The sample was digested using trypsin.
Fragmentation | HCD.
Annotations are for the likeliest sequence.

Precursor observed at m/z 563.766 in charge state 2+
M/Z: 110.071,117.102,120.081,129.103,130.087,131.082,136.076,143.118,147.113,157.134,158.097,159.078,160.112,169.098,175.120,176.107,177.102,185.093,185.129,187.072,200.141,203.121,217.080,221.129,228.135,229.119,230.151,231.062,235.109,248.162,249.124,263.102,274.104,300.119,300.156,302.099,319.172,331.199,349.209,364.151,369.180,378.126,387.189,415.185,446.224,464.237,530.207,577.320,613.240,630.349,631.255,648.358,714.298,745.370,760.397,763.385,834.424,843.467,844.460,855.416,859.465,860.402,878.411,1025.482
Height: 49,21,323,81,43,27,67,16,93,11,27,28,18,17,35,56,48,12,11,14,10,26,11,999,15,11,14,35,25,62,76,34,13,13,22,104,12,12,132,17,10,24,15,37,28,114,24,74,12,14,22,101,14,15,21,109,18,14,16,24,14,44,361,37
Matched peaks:
- 147.11: y1+ +K
- 248.16: y2+ +T
- 349.21: y3+ +T
- 464.24: y4+ +D
- 577.32: y5+ +L
- 648.36: y6+ +A
- 763.39: y7+ +D
- 878.41: y8+ +N[Deamidated]
- 1025.48: y9+ +F
- 249.12: b2+ +TF
- 364.15: b3+ +N[Deamidated]
- 129.10: y1-H2O+
- 130.09: y1-NH3+
- 230.15: y2-H2O+
- 331.20: y3-H2O+
- 446.22: y4-H2O+
- 630.35: y6-H2O+
- 745.37: y7-H2O+
- 860.40: y8-H2O+
- 221.13: a2+
- 157.13: int AL-CO
- 159.08: int DA-CO
- 185.13: int AL
- 187.07: int DA
- 229.12: int LD
- 231.06: int N[Deamidated]D
- 235.11: int FN[Deamidated]-CO
- 263.10: int FN[Deamidated]
- 300.16: int DAL
- 302.10: int N[Deamidated]DA
- 415.19: int N[Deamidated]DAL
- 120.08: imm F
What it could be:
1. TFN[Deamidated]DALDTTK [firm]
PTMs: deamidation on N3; Elemental formula: C48H75N11O20; Explained intensity: 81%; Residues the ladder does not order: none